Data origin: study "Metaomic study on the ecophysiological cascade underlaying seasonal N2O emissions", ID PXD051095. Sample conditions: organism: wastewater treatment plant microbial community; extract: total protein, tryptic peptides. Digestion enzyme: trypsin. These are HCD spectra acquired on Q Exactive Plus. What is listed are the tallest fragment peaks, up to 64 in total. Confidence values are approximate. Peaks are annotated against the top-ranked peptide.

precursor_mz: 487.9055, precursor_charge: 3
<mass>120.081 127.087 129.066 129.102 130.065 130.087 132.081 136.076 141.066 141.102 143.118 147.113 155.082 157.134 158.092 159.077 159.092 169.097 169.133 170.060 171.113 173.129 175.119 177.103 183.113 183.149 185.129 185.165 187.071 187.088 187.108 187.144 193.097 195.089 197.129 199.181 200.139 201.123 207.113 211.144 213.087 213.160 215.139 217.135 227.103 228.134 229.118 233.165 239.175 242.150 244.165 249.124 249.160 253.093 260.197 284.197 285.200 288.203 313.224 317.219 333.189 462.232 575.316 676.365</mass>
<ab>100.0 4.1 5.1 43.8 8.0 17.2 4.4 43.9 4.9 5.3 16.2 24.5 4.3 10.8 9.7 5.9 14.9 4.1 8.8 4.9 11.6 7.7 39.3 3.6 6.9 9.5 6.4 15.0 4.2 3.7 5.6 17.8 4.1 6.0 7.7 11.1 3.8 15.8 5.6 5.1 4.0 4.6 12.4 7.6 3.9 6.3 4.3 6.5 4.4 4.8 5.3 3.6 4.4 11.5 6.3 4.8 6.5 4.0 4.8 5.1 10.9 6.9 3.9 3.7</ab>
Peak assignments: 120.08 -> Imm-F, 158.09 -> y1-NH3, 175.12 -> y1, 253.09 -> b2, 333.19 -> y3, 462.23 -> y4, 575.32 -> y5, 676.37 -> y6
Peptide: DHGESFLTLETGR - 95%
Chemical formula: C62H96N18O23; Matched intensity: 28%; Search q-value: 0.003; Observed mass: 1460.695 Da; Stretches of unproven order: D1-H2, G3-L7, T11-G12